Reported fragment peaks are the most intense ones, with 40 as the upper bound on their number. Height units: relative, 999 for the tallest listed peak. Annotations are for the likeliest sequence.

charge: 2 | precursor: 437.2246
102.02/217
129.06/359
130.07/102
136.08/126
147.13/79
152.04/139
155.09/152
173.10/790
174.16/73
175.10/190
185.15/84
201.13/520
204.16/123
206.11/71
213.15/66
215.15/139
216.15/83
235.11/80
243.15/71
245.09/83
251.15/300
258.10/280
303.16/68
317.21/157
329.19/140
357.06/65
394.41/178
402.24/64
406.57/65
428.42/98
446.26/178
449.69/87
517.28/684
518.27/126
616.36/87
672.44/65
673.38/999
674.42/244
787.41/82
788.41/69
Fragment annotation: y1 175.10, y3 317.21, y4 446.26, y5 517.28, y6 616.36, y7 673.38, b2 201.13, b3 258.10, b4 357.06, a2 173.10, a4 329.19, precursor-H2O^2 428.42, y5+i 518.27, y7+i 674.42
Best candidate: AEGVAEAAR
Confidence: confident
Monoisotopic mass: 872.4352 Da
Error: -0.6 ppm
Intensity explained: 60%
Backbone bonds with an ion: 6 of 8
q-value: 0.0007
From protein: Malic protein NAD-binding (Ccel_0138, B8I4H2)
Protein positions: 376-384
Neutral mass: 872.435 Da
Specificity: one end was not made by the enzyme

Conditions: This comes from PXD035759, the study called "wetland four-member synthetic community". Cell pellets lysed in SDS/DTT buffer at 60 °C, TCA/acetone precipitation, filter-aided sample preparation with Trypsin/LysC digestion; 2D-LC-MS/MS, label-free, on an Orbitrap instrument. The proteins underwent trypsin digestion. Fragment spectra were generated by HCD and measured on LTQ Orbitrap Elite. Fragments were measured at unit resolution, so match them within 0.5 m/z.